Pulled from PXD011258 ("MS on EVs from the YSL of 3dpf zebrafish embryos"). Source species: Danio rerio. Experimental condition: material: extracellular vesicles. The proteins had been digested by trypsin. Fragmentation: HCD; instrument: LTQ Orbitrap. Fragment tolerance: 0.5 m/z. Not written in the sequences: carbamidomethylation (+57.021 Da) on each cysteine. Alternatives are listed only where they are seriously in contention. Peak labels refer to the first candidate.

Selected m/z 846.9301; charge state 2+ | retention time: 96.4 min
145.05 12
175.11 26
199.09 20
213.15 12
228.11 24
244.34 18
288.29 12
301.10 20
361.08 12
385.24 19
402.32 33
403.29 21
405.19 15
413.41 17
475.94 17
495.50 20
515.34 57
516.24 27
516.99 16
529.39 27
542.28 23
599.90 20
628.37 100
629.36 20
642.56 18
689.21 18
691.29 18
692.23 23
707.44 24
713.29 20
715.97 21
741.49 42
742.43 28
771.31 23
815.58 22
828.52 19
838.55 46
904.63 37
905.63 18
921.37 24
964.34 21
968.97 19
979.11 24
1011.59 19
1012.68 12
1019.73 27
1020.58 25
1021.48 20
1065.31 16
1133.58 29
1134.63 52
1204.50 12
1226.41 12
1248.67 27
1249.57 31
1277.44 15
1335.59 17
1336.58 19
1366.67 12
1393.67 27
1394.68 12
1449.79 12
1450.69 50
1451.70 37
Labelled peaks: 145.05: b2+, 175.11: y1+, 244.34: b3+, 288.29: y2+, 301.10: b4+, 385.24: y3-NH3+, 402.32: y3+, 515.34: y4+, 542.28: b7-H2O+, 628.37: y5+, 629.36: y5+ M+1, 741.49: y6+, 771.31: b9-H2O+, 904.63: y7+, 905.63: y7+ M+1, 1019.73: y8+, 1065.31: b11+, 1133.58: y9+, 1248.67: y10+, 1335.59: y11+, 1449.79: y13+
Match: SGVGGSDNDYLILNLR
Probability: 99%
PTMs: none
Matched intensity: 38%
Backbone bonds with an ion: 14 of 15
From protein: Endosome/lysosome-associated apoptosis and autophagy regulator family member 2 isoform X1 (elapor2b, A0A8M2BBU3)
Residues: 445-460